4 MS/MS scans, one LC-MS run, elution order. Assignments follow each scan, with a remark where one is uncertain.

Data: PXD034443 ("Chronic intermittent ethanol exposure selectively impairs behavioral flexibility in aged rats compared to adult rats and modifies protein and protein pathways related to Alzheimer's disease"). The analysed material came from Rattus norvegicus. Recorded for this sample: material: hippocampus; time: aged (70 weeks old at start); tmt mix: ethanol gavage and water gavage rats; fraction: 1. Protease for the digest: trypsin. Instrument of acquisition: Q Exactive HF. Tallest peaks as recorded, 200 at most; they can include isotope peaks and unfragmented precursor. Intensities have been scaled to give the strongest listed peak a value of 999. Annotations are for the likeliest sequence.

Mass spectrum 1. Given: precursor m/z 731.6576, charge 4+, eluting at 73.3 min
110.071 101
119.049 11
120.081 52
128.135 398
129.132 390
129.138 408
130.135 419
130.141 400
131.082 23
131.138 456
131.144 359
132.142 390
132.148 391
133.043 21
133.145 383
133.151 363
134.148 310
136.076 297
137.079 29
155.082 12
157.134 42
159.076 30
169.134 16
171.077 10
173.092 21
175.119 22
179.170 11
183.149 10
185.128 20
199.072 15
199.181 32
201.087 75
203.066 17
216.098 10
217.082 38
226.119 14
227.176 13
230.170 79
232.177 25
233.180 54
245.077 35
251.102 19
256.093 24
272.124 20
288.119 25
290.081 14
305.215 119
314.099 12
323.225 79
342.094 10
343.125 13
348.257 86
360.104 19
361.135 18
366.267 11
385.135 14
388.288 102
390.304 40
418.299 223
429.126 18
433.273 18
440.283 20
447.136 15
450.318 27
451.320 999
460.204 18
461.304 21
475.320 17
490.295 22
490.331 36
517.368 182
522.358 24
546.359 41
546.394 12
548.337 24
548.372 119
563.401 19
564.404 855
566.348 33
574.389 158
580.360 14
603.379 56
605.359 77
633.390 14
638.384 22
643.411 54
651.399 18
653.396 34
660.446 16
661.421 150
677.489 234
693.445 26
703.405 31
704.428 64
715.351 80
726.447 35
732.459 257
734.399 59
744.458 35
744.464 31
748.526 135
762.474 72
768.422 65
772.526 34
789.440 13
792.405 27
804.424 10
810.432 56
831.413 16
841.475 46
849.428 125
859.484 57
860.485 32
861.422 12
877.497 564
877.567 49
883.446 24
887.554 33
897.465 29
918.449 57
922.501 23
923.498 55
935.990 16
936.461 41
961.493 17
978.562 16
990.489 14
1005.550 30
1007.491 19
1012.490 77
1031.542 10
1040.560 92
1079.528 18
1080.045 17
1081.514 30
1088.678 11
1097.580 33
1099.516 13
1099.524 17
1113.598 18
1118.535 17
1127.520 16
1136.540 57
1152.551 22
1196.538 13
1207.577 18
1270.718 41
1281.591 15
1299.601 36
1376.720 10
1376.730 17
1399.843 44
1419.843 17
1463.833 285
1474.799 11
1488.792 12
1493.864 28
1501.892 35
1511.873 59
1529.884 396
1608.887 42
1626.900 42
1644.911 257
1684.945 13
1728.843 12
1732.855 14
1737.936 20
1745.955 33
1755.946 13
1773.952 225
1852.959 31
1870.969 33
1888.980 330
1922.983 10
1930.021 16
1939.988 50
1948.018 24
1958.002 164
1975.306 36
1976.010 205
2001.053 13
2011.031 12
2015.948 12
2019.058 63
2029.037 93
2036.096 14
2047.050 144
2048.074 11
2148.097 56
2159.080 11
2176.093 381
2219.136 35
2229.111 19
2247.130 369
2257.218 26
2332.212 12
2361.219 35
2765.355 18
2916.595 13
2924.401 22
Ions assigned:
  451.320 y1
  564.404 y2
  877.497 b6
  131.138 tag reporter
  130.135 tag reporter
  129.138 tag reporter
  130.141 tag reporter
  128.135 tag reporter
  1529.884 b9
  132.148 tag reporter
  129.132 tag reporter
  132.142 tag reporter
  133.145 tag reporter
  2176.093 b15
  2247.130 b16
  133.151 tag reporter
  131.144 tag reporter
  1888.980 b12
  134.148 tag reporter
  136.076 imm Y
  1644.911 b10
  677.489 y3
  1773.952 b11
  418.299 b1
  1976.010 b13
  517.368 b2
  1958.002 b13-H2O
  574.389 b3
  661.421 b4
  2047.050 b14
  748.526 y4
  305.215 intact tag
  2029.037 b14-H2O
  1040.560 b7
  605.359 int GK[+304.2071]D
  201.087 int AE
  762.474 b5
  768.422 int DYGK[+304.2071]
  2019.058 a14
  734.399 int GK[+304.2071]DE
  1511.873 b9-H2O
  859.484 b6-H2O
  2148.097 a15
  643.411 b4-H2O
  877.567 y5
  1626.900 b10-H2O
  157.134 int AL-CO
  390.304 a1
  217.082 int TD
  490.331 int GK[+304.2071]
  245.077 int DE
  1501.892 a9
  2219.136 a16
  744.458 b5-H2O
  653.396 int YGK[+304.2071]
  1745.955 a11
  1870.969 b12-H2O
  1097.580 b8
  860.485 b6-H2O M+1
  199.181 int LL-CO
  159.076 int SA
  137.079 imm Y M+1
  792.405 int K[+304.2071]DED
  288.119 int SAE
  1948.018 a13
  548.337 int K[+304.2071]D
  131.082 int SA-CO
  173.092 int AE-CO
  272.124 int AEA
  185.128 int AL
  360.104 int DED
  2229.111 b16-H2O
  361.135 int GSTD
  1080.045 b15-NH3²⁺
  203.066 int DS
  935.990 b12-H2O²⁺
  199.072 int TD-H2O
  447.136 int DEDS
  227.176 int LL
  1755.946 b11-H2O
  546.394 a3
  2332.212 y16-H2O
  2159.080 b15-NH3
  1376.720 y10-H2O
  342.094 int DED-H2O
Candidate: [+304.2071]-IVGSTDYGK[+304.2071]DEDSAEALLK[+304.2071], probability 99%
Calculated mass: 2922.6008 Da | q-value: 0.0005 | Order taken from the database: none

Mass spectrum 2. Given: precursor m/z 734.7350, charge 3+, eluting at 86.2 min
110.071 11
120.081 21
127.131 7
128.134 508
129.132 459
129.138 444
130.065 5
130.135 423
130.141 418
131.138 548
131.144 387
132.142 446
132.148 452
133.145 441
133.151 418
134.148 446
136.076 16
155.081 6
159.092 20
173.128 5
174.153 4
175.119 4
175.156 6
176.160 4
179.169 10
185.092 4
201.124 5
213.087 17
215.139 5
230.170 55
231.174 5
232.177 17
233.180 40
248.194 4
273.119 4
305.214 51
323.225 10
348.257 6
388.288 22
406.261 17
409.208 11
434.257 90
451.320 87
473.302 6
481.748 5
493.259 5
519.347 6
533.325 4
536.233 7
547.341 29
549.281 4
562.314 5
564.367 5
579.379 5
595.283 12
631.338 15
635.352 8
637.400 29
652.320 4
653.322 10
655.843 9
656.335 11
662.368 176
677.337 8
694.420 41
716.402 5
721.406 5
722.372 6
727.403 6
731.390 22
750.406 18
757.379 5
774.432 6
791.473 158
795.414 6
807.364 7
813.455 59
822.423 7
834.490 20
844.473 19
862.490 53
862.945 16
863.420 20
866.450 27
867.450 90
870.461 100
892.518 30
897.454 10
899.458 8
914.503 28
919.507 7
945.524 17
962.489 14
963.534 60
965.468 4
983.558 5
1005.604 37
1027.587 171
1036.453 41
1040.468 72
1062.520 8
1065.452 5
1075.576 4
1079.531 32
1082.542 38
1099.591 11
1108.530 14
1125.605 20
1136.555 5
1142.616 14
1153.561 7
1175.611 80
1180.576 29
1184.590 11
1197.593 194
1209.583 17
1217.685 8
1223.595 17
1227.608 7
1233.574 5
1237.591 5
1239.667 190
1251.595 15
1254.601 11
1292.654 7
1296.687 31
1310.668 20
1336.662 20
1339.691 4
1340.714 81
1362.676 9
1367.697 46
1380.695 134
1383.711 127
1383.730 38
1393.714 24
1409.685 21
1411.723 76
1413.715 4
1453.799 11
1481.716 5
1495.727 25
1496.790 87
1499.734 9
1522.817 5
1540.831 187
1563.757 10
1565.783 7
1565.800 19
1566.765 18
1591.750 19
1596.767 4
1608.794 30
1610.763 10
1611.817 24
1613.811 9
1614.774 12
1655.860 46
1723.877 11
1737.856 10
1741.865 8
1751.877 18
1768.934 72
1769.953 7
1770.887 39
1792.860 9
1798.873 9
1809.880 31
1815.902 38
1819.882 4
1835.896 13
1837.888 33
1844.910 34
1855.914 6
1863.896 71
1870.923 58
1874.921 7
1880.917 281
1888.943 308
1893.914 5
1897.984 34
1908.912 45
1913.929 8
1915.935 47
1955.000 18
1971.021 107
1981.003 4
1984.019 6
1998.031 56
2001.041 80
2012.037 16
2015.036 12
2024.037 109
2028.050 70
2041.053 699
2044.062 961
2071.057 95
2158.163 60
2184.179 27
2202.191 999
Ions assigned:
  2202.191 precursor
  131.138 tag reporter
  128.134 tag reporter
  129.132 tag reporter
  132.148 tag reporter
  132.142 tag reporter
  134.148 tag reporter
  129.138 tag reporter
  133.145 tag reporter
  130.135 tag reporter
  133.151 tag reporter
  130.141 tag reporter
  131.144 tag reporter
  1197.593 b8
  1239.667 y8
  1540.831 y11
  662.368 b3
  791.473 y4
  434.257 b1
  451.320 y1
  1340.714 y9
  1411.723 b10
  1768.934 y13
  963.534 b6
  862.490 b5
  305.214 intact tag
  1655.860 y12
  694.420 y3
  1383.730 a10
  1005.604 y6
  892.518 y5
  637.400 y2
  547.341 b2
  1393.714 b10-H2O
  731.390 b4-H2O
  159.092 imm W
  1310.668 b9
  834.490 a5
  1565.800 b12
  844.473 b5-H2O
  1751.877 b13
  945.524 b6-H2O
  406.261 a1
  1142.616 y7
  1453.799 y10
  1723.877 a13
  127.131 tag reporter
  727.403 y10²⁺
  519.347 a2
  1522.817 y11-H2O
Candidate: [+304.2071]-ELDSITPDITPGWK[+304.2071], carrying a sodium ion in place of a proton (+21.982 Da) at an undetermined site, probability 90%
Organism: Rattus norvegicus

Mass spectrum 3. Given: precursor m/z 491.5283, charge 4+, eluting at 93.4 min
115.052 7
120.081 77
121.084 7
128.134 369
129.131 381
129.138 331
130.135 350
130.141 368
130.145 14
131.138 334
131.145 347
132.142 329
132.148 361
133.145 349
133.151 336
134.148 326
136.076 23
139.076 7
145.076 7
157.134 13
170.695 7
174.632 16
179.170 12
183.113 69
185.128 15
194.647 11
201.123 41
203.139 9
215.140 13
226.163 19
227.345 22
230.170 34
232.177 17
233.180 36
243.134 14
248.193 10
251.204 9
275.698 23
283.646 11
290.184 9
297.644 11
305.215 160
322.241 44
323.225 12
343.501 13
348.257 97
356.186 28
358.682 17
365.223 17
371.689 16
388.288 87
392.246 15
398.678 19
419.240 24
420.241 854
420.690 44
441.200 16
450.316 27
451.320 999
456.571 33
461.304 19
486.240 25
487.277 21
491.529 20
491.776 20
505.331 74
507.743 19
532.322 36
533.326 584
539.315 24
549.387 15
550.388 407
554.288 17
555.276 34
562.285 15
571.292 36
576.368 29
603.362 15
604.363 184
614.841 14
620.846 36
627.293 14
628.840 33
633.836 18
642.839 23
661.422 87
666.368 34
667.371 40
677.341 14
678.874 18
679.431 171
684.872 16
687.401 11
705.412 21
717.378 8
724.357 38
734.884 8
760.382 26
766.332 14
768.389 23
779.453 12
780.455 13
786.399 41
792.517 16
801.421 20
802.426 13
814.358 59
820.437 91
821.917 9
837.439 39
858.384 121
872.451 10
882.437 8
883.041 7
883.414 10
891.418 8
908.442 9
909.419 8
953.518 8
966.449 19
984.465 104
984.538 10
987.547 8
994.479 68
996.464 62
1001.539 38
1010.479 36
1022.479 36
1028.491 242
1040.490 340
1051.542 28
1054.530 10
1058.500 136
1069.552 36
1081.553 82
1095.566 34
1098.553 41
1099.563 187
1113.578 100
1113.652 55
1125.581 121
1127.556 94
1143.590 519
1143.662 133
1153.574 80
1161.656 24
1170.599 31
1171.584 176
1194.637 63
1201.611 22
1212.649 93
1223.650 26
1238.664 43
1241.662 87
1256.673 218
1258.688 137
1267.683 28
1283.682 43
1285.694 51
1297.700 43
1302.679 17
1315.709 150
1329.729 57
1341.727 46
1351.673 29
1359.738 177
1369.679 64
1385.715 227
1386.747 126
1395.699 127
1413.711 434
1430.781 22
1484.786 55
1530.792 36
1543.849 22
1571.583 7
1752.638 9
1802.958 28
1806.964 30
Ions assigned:
  451.320 y1
  420.241 b1
  533.326 b2
  1143.590 a8
  1413.711 b10
  550.388 y2
  129.131 tag reporter
  128.134 tag reporter
  130.141 tag reporter
  132.148 tag reporter
  130.135 tag reporter
  133.145 tag reporter
  131.145 tag reporter
  1040.490 b7-H2O
  133.151 tag reporter
  131.138 tag reporter
  129.138 tag reporter
  132.142 tag reporter
  134.148 tag reporter
  1385.715 a10
  604.363 b3
  1359.738 y9
  1171.584 b8
  679.431 y3
  305.215 intact tag
  1258.688 y8
  1058.500 b7
  1395.699 b10-H2O
  858.384 b5
  661.422 y3-H2O
  1241.662 y8-NH3
  1153.574 b8-H2O
  505.331 a2
  183.113 int LS-H2O
  1341.727 y9-H2O
  201.123 int LS
  620.846 y8-H2O²⁺
  576.368 a3
  275.698 y2²⁺
  1543.849 y11
  1430.781 y10
  487.277 precursor-NH3⁴⁺
  705.412 b4
  491.529 precursor⁴⁺
  491.776 precursor⁴⁺ M+1
  226.163 y1²⁺
  792.517 y4
  392.246 a1
  185.128 int LA
  243.134 int IE
  130.145 tag reporter
  215.140 int IE-CO
  157.134 int LA-CO
  687.401 b4-H2O
Candidate: [+304.2071]-DLATDLSLIEVK[+304.2071] with a calcium ion in place of two protons (+37.947 Da) (unlocalised), probability 90%
Organism: Rattus norvegicus

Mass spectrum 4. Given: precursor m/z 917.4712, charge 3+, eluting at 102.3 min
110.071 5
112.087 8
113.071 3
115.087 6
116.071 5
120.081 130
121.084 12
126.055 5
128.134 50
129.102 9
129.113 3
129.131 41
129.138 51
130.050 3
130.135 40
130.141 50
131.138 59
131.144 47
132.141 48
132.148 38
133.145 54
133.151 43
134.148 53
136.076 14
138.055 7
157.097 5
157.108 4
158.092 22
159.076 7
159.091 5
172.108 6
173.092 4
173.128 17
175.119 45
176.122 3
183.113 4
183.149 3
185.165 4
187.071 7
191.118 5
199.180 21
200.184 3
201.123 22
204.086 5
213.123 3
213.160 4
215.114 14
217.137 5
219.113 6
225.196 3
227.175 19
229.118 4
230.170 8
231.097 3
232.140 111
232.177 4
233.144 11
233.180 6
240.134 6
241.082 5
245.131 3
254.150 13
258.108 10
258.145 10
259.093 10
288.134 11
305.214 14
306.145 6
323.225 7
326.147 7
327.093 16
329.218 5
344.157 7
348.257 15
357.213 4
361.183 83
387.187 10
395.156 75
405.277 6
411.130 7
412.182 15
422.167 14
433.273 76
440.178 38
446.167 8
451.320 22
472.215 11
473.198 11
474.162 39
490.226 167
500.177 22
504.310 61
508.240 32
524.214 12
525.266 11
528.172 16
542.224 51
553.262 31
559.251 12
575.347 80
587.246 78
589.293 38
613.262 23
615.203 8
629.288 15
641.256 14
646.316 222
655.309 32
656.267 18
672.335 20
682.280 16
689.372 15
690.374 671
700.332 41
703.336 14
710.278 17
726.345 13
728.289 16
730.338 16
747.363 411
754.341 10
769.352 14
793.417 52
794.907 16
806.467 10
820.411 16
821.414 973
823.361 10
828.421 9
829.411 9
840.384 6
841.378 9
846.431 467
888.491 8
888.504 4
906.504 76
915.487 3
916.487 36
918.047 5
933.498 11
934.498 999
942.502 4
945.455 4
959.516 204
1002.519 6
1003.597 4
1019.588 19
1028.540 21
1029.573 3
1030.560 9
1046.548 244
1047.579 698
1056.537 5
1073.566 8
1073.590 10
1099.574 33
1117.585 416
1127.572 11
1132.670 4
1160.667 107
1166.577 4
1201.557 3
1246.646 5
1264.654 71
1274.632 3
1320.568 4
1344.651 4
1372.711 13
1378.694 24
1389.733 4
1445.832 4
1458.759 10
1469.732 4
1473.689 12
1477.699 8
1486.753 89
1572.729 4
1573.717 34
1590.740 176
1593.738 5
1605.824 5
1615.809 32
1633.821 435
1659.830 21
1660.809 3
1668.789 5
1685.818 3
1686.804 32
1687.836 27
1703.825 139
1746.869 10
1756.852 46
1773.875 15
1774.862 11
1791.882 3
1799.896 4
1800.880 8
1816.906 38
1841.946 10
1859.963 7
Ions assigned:
  934.498 b6
  821.414 b5
  1047.579 b7
  690.374 b4
  846.431 y8
  1633.821 b12
  1117.585 y11
  747.363 y7
  1046.548 y10
  646.316 y6
  959.516 y9
  1590.740 y15
  490.226 y4
  1703.825 y16
  120.081 imm F
  232.140 y2
  1160.667 b8
  1486.753 b11
  361.183 y3
  575.347 b3
  906.504 a6
  433.273 b1
  1264.654 y12
  504.310 b2
  131.138 tag reporter
  133.145 tag reporter
  134.148 tag reporter
  793.417 a5
  129.138 tag reporter
  128.134 tag reporter
  130.141 tag reporter
  132.141 tag reporter
  131.144 tag reporter
  175.119 y1
  133.151 tag reporter
  129.131 tag reporter
  130.135 tag reporter
  474.162 int D[-18.0106]DNF
  1816.906 y17
  132.148 tag reporter
  589.293 y5
  440.178 int LD[-18.0106]DN
  1573.717 y15-NH3
  1099.574 y11-H2O
  1686.804 y16-NH3
  1615.809 b12-H2O
  1687.836 b13-NH3
  1378.694 y13
  158.092 y1-NH3
  201.123 int SI
  1028.540 y10-H2O
  199.180 int IL-CO
  1019.588 a7
  227.175 int IL
  173.128 int SI-CO
  327.093 int D[-18.0106]DN
  730.338 y7-NH3
  629.288 y6-NH3
  1773.875 b14-H2O
  305.214 intact tag
  215.114 y2-NH3
  1372.711 b10
  121.084 imm F M+1
  288.134 int FAS-H2O
  472.215 y4-H2O
  473.198 y4-NH3
  233.144 y2 M+1
  258.108 int AAD
  259.093 int EE
  258.145 int VTG
  1458.759 a11
  387.187 int TGVE
  1030.560 b7-NH3
  829.411 y8-NH3
  828.421 y8-H2O
  129.102 int GV-CO
  112.087 imm R-NH3
  344.157 y3-NH3
  159.076 int AS
  187.071 int AD
  219.113 int FA
  306.145 int FAS
  405.277 a1
  240.134 int VTG-H2O
  191.118 int FA-CO
  1605.824 a12
  157.097 int GV
  241.082 int EE-H2O
  1246.646 y12-H2O
  217.137 int MI-CO
  357.213 int VTGV
  1572.729 y15-H2O
  157.108 y1-H2O
  213.160 int IV
  183.113 int SI-H2O
  185.165 int IV-CO
  229.118 int VE
  1469.732 b11-NH3
  1132.670 a8
  1799.896 y17-NH3
  129.113 imm R
  1791.882 b14
  200.184 int IL-CO M+1
  1029.573 b7-H2O
  176.122 y1 M+1
  1685.818 y16-H2O
  231.097 int EE-CO
  245.131 int MI
Candidate: [+304.2071]-QAADMILLD[-18.0106]DNFASIVTGVEEGR, probability 45% / [+304.2071]-QAADMILLDD[-18.0106]NFASIVTGVEEGR, probability 45%